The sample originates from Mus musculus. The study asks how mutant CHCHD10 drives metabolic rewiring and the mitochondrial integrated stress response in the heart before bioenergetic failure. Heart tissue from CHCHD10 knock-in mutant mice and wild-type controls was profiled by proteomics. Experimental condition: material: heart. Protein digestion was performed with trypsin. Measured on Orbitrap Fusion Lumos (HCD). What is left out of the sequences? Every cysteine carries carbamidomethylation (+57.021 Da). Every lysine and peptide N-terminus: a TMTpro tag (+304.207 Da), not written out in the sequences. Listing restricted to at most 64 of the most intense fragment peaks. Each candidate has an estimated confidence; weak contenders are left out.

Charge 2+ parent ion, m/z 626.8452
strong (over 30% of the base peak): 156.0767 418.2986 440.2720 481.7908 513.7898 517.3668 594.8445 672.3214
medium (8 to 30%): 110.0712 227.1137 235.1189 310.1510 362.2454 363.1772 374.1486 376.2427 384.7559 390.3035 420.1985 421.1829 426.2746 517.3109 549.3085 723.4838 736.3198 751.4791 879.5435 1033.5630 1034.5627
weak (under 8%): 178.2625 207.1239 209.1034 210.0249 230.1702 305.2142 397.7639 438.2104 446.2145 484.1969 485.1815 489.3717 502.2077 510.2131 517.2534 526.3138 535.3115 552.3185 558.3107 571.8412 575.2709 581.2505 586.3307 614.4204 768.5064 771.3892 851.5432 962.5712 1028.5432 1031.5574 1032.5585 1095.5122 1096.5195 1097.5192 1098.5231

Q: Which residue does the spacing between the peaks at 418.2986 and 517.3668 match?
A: That is a gap of 99.0682, so it matches valine (V) (residue mass 99.0684).

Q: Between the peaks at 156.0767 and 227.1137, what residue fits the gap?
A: Measured gap 71.0370 versus residue mass 71.0371: a match to alanine (A).

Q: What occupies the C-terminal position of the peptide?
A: H (histidine).

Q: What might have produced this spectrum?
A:
1. LVPHQM[+15.9949]AH (0.99)

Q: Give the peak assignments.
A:
* 110.07 = imm H
* 156.08 = y_1
* 207.12 = internal PH-CO
* 209.10 = y_2-H2O
* 227.11 = y_2
* 235.12 = internal PH
* 305.21 = whole tag
* 310.15 = y_3-CH4SO
* 363.18 = internal PHQ
* 374.15 = y_3
* 376.24 = b_4 2+
* 390.30 = a_1
* 418.30 = b_1
* 438.21 = y_4-CH4SO
* 440.27 = b_5 2+
* 484.20 = y_4-H2O
* 485.18 = y_4-NH3
* 489.37 = a_2
* 502.21 = y_4
* 510.21 = internal PHQM[+15.9949]
* 513.79 = b_6 2+
* 517.37 = b_2
* 549.31 = b_7 2+
* 575.27 = y_5-CH4SO
* 581.25 = internal PHQM[+15.9949]A
* 594.84 = parent-CH4SO 2+
* 614.42 = b_3
* 672.32 = y_6-CH4SO
* 723.48 = a_4
* 736.32 = y_6
* 751.48 = b_4
* 771.39 = y_7-CH4SO
* 851.54 = a_5
* 879.54 = b_5
* 962.57 = b_6-CH4SO

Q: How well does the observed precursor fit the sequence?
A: The calculated m/z is 626.8432, so the error is +3.2 ppm.

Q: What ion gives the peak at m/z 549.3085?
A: m/z 549.3085: b_7 2+, the first 7 residues (LVPHQMA), charge 2+.

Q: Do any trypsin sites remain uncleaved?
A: The peptide contains none.